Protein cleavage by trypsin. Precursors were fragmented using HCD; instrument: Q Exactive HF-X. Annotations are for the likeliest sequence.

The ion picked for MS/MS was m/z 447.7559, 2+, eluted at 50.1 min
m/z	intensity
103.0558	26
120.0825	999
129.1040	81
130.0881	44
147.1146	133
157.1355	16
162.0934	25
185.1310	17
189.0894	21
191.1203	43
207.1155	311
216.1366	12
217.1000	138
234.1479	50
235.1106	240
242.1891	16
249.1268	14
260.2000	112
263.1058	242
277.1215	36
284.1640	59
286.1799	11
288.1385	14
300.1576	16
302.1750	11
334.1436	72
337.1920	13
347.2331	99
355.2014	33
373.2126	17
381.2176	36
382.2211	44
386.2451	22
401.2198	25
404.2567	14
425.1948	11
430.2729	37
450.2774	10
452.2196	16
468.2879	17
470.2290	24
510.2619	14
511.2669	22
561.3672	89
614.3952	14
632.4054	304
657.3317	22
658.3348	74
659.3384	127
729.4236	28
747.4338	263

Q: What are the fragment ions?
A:
ion	m/z
immonium F	120.0825
y1-H2O+	129.1040
y1-NH3+	130.0881
y1+	147.1146
AL-CO internal	157.1355
AL internal	185.1310
TS internal	189.0894
a2+	235.1106
y2-H2O+	242.1891
y2+	260.2000
b2+	263.1058
LTS-H2O internal	284.1640
ALT internal	286.1799
DAL internal	300.1576
LTS internal	302.1750
b3+	334.1436
y3+	347.2331
ALTS internal	373.2126
y4-H2O+	430.2729
y5+	561.3672
y6-H2O+	614.3952
y6+	632.4054
y7-H2O+	729.4236
y7+	747.4338

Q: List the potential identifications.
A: FDALTSLK (confidence 99%)

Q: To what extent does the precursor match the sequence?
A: The expected m/z is 447.7502, making the error +12.7 ppm.